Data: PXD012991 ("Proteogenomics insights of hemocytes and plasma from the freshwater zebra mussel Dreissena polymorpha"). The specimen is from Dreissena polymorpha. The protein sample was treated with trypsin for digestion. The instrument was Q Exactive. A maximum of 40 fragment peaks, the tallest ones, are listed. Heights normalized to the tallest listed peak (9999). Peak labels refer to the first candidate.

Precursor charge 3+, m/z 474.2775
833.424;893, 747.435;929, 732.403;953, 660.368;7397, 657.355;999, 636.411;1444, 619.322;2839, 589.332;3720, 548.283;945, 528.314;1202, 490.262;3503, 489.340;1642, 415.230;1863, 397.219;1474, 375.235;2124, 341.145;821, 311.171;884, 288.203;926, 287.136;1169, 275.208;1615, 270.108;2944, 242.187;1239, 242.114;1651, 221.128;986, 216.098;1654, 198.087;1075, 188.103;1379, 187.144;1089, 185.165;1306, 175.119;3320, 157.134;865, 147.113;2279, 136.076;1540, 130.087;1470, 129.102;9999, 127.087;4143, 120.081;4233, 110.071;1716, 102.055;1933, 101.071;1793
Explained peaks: 101.071 is imm. Q; 102.055 is imm. E; 120.081 is imm. F; 129.102 is y1-H2O+; 130.087 is y1-NH3+; 147.113 is y1+; 275.208 is y2+; 287.136 is int ANT; 397.219 is b4-H2O+; 415.230 is b4+; 489.340 is y4+; 528.314 is b5+; 636.411 is y5+; 657.355 is b6+; 747.435 is y6-NH3+
ID: KANTLEQFTLKK (very strong)
Modified residues: none; Elemental formula: C64H109N17O19; Monoisotopic mass: 1419.8086 Da; Precursor mass error: +1.5 ppm; Matched intensity: 41%; Bond coverage: 7 of 11; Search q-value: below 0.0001; Precursor neutral mass: 1419.811 Da